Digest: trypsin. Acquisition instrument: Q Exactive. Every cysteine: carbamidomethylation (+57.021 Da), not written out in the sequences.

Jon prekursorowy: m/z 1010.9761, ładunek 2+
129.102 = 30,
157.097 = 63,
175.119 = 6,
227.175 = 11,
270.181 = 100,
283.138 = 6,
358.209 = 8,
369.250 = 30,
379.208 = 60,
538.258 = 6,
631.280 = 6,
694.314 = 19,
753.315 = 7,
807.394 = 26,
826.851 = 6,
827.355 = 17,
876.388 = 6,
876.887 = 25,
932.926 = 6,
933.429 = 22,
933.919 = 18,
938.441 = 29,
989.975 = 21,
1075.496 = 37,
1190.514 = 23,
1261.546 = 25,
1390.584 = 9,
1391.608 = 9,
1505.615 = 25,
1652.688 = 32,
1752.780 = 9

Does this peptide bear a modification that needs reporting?
Yes. To report: carbamylation on the N-terminus.

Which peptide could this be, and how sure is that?
[Carbamyl]-ILVFDEADHMLAEDGFR
Match confidence: probable

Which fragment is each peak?
270.181 is b(2); 157.097 is b(1); 379.208 is y(3); 1075.496 is y(9); 1652.688 is y(14); 369.250 is b(3); 129.102 is a(1); 938.441 is y(8); 807.394 is y(7); 1261.546 is y(11); 1505.615 is y(13); 1190.514 is y(10); 694.314 is y(6); 1390.584 is y(12); 753.315 is y(13)++; 538.258 is y(9)++; 175.119 is y(1); 826.851 is y(14)++; 932.926 is y(16)++; 631.280 is y(11)++; 876.388 is y(15)++

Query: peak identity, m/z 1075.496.
Peak at m/z 1075.496, assigned y(9): the last 9 residues (HMLAEDGFR), charge 1+.

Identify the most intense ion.
That peak, m/z 270.181, is b(2): the first 2 residues (IL), charge 1+.

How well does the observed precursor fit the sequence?
The error is +0.8 ppm relative to the theoretical m/z of 1010.9753.

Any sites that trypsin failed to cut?
None were missed.